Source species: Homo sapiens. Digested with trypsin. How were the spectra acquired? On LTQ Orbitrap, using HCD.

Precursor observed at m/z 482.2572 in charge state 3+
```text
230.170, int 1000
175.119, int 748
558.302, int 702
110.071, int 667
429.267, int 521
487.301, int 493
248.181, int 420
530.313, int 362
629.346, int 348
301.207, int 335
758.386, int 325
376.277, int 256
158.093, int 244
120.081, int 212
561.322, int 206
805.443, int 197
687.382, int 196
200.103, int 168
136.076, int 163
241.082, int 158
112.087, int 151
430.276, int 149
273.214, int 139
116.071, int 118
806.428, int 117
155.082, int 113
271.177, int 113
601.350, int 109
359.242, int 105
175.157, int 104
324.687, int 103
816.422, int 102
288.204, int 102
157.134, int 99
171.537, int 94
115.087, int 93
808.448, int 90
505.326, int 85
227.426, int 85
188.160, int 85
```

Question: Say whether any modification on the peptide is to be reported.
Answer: Yes. Modification list: a TMT 6/10/11-plex tag on the N-terminus.

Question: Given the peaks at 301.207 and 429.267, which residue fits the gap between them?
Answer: Taking the difference yields 128.060, in agreement with glutamine (Q), residue mass 128.059.

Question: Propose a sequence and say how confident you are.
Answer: (+229.16)-AQEAEEAGAALR, confident

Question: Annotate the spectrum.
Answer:
112.087 imm(R-NH3)
158.093 y1-NH3
175.119 y1
200.103 int(AGA)
230.170 tag ion
271.177 y2-NH3
273.214 a1
288.204 y2
301.207 b1
359.242 y3
429.267 b2
430.276 y4
487.301 y5
530.313 a3
558.302 b3
601.350 a4
629.346 b4
687.382 y7
758.386 b5
816.422 y8

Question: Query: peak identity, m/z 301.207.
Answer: The ion b1 accounts for m/z 301.207: the first residue (A), charge 1+.

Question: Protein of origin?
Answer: Arf-GAP with coiled-coil, ANK repeat and PH domain-containing protein 1 (ACAP1, Q15027), residues 149 to 160.